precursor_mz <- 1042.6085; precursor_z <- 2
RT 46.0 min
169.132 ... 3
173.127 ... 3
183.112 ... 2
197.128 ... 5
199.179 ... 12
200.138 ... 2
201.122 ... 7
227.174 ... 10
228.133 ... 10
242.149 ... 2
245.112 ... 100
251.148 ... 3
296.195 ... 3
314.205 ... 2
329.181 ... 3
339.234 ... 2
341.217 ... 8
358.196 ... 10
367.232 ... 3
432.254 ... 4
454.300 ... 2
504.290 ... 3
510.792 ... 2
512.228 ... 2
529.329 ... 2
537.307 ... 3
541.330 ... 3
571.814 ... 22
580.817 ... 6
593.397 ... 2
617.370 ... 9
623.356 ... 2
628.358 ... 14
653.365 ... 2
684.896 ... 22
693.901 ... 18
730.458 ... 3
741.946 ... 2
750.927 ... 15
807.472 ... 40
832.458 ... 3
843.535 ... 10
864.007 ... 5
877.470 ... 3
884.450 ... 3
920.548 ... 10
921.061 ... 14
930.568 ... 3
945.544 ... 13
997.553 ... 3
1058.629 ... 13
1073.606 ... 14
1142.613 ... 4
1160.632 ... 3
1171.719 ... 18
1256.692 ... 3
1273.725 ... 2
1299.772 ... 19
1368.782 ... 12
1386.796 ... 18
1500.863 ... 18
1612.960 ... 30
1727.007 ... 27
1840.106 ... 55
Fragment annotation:
y2: 245.112
y3: 358.196
b2: 227.174
b6: 593.397
b7: 730.458
b8: 843.535
b9: 930.568
b10: 1058.629
b11: 1171.719
b12: 1299.772
b13: 1386.796
b13++: 693.901
b15: 1612.960
b16: 1727.007
b16++: 864.007
b17: 1840.106
b17++: 920.548
b13-H2O: 1368.782
b13-H2O++: 684.896
a2: 199.179
int. PV-CO: 169.132
int. IS-CO: 173.127
int. IS-H2O: 183.112
int. PV: 197.128
int. LN-CO: 200.138
int. IS: 201.122
int. LN: 228.133
int. QL: 242.149
int. IH: 251.148
int. SIL-H2O: 296.195
int. SIL: 314.205
int. ISQ: 329.181
int. ILN: 341.217
int. LPVG: 367.232
int. ILNL: 454.300
int. PVGIH: 504.290
int. PVGIHI: 617.370
Suggested sequence: ILPVGIHISQLQSILNLPE 99%
Elemental formula: C96H162N24O27
Error: -0.8 ppm
Explained intensity: 70%
Observed mass: 2083.202 Da
Peptide ends: one end was not made by the enzyme
Residues the ladder does not order: P3-I6, P18-E19

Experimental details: Sample origin: Arabidopsis thaliana. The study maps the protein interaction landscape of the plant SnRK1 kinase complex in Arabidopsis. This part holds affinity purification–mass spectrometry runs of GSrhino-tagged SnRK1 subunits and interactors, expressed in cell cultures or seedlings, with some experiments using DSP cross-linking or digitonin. Proteins were subjected to digestion with trypsin.